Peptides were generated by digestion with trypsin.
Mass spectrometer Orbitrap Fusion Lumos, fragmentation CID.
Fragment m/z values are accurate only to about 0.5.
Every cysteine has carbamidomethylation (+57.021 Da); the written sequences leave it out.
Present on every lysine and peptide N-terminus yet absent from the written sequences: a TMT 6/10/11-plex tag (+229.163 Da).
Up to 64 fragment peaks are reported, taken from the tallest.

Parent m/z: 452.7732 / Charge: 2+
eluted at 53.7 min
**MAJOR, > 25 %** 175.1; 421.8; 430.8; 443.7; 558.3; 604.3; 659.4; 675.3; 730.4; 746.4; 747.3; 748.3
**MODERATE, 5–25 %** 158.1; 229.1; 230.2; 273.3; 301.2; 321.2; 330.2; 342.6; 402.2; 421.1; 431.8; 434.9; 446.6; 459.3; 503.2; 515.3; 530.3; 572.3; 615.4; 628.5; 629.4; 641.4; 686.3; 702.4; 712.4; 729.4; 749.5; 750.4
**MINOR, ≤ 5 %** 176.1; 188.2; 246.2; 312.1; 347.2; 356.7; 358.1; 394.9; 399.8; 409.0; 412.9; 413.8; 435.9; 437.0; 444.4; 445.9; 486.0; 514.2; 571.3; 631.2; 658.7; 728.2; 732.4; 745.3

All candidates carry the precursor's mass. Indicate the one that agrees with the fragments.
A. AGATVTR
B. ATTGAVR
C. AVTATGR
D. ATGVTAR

Choice D, ATGVTAR.

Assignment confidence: 99%
Marked peaks: 158.1 [y1-NH3] | 175.1 [y1] | 229.1 [y2-NH3] | 246.2 [y2] | 273.3 [a1] | 301.2 [b1] | 330.2 [y3-NH3] | 347.2 [y3] | 402.2 [b2] | 443.7 [parent-H2O^2+] | 459.3 [b3] | 503.2 [y5] | 530.3 [a4] | 558.3 [b4] | 604.3 [y6] | 641.4 [b5-H2O] | 659.4 [b5] | 702.4 [a6] | 712.4 [b6-H2O] | 730.4 [b6]